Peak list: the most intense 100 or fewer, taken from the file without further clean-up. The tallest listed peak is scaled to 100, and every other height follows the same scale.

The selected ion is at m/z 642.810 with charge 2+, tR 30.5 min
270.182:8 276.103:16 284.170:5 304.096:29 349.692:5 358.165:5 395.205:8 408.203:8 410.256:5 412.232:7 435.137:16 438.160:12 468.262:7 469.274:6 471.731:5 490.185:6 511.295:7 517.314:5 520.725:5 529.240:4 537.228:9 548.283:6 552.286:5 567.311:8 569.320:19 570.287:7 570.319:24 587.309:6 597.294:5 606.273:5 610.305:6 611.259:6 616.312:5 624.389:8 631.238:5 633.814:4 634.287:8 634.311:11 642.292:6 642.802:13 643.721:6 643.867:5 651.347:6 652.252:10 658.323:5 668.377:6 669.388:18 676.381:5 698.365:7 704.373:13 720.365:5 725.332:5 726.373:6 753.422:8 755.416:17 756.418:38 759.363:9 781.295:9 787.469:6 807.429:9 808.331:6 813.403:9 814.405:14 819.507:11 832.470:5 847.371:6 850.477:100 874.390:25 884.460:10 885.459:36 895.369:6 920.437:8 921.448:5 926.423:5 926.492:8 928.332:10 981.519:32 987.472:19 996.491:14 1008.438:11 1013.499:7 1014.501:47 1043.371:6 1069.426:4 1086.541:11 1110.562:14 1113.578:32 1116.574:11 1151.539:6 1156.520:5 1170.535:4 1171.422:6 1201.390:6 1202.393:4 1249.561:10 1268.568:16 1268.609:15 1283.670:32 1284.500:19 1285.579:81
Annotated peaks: 284.170 y2 +HK, 412.232 y3 +Q, 511.295 y4 +V, 624.389 y5 +L, 753.422 y6 +E, 850.477 y7 +P, 981.519 y8 +M, 1110.562 y9 +E, 304.096 b2 +C(pam)E, 435.137 b3 +M, 395.205 y3-NH3, 832.470 y7-H2O, 276.103 a2, 633.814 precursor-H2O²⁺, 634.287 precursor-NH3²⁺, 567.311 internal-PELVQ, 704.373 internal-PELVQH
Interpretation: C(pam)EMPELVQHK
Confidence: 99%
Molecular formula: C54H89N15O17S2
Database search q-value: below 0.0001
Source protein: Cytoskeleton-associated protein 5 (CKAP5, Q14008)
Protein positions: 1500-1509
Observed mass: 1283.605 Da
Order taken from the database: H9-K10

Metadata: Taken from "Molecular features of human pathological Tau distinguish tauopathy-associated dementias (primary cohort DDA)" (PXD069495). Origin (species): Homo sapiens. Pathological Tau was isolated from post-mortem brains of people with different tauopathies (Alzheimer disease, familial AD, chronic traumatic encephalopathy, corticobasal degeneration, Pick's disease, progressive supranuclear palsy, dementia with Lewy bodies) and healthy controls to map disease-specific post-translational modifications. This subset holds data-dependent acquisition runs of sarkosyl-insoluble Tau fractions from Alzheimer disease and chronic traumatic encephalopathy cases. Conditions of this sample: material: cerebral cortex; clinical group: chronic traumatic encephalopathy; extract: sarkosyl-insoluble fraction. The digesting enzyme was trypsin. What were the spectra measured on? timsTOF Pro.